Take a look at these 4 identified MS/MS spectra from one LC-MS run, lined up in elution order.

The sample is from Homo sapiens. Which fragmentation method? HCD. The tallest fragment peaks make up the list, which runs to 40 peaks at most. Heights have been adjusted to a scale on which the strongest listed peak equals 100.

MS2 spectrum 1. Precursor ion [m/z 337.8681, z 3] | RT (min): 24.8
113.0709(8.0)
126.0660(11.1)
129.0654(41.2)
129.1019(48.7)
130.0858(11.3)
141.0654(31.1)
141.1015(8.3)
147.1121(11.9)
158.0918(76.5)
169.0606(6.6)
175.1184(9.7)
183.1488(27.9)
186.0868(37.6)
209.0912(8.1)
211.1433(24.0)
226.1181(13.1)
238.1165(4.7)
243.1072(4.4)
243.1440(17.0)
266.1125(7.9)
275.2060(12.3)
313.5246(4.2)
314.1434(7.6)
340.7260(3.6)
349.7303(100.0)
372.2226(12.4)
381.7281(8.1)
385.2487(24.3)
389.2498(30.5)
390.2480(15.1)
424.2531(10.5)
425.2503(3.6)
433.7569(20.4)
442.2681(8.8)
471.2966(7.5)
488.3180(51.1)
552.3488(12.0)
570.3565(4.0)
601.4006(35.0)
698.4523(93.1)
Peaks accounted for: 147.1121 y1, 275.2060 y2, 389.2498 y3, 488.3180 y4, 601.4006 y5, 698.4523 y6, 349.7303 y6 2+, 385.2487 y7 2+, 442.2681 y8 2+, 129.0654 b2, 243.1072 b3, 314.1434 b4, 129.1019 y1-H2O, 130.0858 y1-NH3, 372.2226 y3-NH3, 433.7569 y8-NH3 2+, 158.0918 internal-AN-CO, 183.1488 internal-PL-CO, 186.0868 internal-AN, 211.1433 internal-PL, 243.1440 internal-NK, 424.2531 internal-PLVN, 552.3488 internal-PLVNK
Suggested sequence: GANAPLVNKK [near certain, 99%]

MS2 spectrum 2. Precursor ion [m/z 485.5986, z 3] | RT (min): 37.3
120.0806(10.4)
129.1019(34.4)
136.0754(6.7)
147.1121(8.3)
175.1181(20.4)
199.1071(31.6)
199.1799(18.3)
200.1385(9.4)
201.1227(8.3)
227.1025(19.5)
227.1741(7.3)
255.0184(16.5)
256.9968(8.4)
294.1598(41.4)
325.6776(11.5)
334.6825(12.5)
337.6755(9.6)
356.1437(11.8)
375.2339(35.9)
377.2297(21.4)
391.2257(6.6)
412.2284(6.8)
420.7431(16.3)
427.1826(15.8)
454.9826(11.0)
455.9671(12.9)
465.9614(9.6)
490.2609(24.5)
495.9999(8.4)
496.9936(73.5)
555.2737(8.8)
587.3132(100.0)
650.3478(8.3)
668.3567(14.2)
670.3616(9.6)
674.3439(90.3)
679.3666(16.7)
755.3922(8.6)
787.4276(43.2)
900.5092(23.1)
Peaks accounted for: 175.1181 y1, 375.2339 y3, 490.2609 y4, 587.3132 y5, 294.1598 y5 2+, 674.3439 y6, 337.6755 y6 2+, 787.4276 y7, 900.5092 y8, 679.3666 y12 2+, 227.1025 b2, 356.1437 b3, 427.1826 b4, 555.2737 b5, 668.3567 b6, 334.6825 b6 2+, 391.2257 b7 2+, 670.3616 y12-H2O 2+, 650.3478 b6-H2O, 325.6776 b6-H2O 2+, 199.1071 a2, 199.1799 internal-LL-CO, 200.1385 internal-AK, 201.1227 internal-LS, 227.1741 internal-LL
Suggested sequence: PEEAKLLSPDSIR [near certain, 99%]

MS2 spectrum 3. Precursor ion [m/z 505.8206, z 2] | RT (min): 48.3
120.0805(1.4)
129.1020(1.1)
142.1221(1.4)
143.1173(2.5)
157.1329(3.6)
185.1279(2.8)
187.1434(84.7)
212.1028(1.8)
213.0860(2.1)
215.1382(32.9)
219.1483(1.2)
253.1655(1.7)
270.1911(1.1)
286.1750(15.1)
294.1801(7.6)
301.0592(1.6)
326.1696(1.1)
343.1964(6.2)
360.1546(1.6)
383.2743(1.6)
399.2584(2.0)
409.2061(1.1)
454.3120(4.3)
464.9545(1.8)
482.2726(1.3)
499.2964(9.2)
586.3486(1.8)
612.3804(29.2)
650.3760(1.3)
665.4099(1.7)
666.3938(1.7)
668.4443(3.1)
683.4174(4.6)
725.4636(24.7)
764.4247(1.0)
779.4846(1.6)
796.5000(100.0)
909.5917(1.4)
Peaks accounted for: 343.1964 y3, 499.2964 y4, 612.3804 y5, 725.4636 y6, 796.5000 y7, 909.5917 y8, 215.1382 b2, 286.1750 b3, 399.2584 b4, 668.4443 b6, 326.1696 y3-NH3, 482.2726 y4-NH3, 187.1434 a2, 157.1329 internal-LA-CO, 185.1279 internal-LA, 212.1028 internal-PN, 270.1911 internal-LR, 383.2743 internal-LLR, 454.3120 internal-ALLR
Suggested sequence: TLALLRPNL [near certain, 99%]

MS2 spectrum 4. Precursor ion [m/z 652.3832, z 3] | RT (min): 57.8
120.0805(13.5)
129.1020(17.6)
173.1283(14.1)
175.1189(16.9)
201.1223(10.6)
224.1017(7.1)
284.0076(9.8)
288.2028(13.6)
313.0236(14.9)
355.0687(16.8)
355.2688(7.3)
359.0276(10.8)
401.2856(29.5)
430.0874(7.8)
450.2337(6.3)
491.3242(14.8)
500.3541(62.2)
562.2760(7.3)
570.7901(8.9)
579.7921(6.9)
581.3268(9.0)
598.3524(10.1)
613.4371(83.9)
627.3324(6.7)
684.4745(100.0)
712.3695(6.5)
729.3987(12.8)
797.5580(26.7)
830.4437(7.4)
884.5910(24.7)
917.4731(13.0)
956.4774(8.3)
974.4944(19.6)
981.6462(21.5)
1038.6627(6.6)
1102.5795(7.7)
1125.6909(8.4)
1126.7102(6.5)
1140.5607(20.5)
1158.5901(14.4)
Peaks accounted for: 175.1189 y1, 288.2028 y2, 401.2856 y3, 500.3541 y4, 613.4371 y5, 684.4745 y6, 797.5580 y7, 884.5910 y8, 981.6462 y9, 491.3242 y9 2+, 1038.6627 y10, 1125.6909 y11, 355.2688 b3, 598.3524 b5, 729.3987 b6, 830.4437 b7, 917.4731 b8, 974.4944 b9, 579.7921 b11 2+, 581.3268 b5-NH3, 712.3695 b6-NH3, 450.2337 b8-H2O 2+, 956.4774 b9-H2O, 1140.5607 b11-H2O, 570.7901 b11-H2O 2+, 627.3324 b12-H2O 2+, 173.1283 internal-SL-CO, 201.1223 internal-SL
Suggested sequence: KLIENMTSGPSLALVLLR [near certain, 99%]